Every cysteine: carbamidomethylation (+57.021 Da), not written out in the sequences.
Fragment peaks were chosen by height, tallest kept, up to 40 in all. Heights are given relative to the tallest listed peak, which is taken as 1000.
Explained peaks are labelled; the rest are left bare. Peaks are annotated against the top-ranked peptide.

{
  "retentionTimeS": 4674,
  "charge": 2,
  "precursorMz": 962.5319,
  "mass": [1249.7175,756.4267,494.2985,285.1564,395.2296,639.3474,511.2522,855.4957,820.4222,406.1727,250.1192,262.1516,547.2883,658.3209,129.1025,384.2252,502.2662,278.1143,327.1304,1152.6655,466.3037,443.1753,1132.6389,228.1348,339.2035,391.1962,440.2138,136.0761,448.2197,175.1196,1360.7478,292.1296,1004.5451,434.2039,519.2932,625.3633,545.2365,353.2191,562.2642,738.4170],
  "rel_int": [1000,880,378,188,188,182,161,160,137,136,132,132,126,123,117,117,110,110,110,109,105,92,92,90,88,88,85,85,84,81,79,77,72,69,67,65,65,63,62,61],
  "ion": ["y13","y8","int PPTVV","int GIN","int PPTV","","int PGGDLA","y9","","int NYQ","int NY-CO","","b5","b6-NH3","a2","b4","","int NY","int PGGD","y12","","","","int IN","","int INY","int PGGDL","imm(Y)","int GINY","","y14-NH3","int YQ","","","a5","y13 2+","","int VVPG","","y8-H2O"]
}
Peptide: VGINYQPPTVVPGGDLAKV - 90%
Modifications: none
Formula: C88H142N22O26
Error: +1.4 ppm
Precursor neutral mass: 1923.049 Da
Order taken from the database: V1-N4, P8-V10, P12-V19

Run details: The biological material was derived from Homo sapiens. Conditions of this sample: clinical group: histologically normal; time: fetal; material: liver; extract: basic reversed-phase peptide fractionation; method: basic reversed-phase fractionation, LTQ Orbitrap Elite; fraction: 19. Tandem mass spectra were obtained by HCD.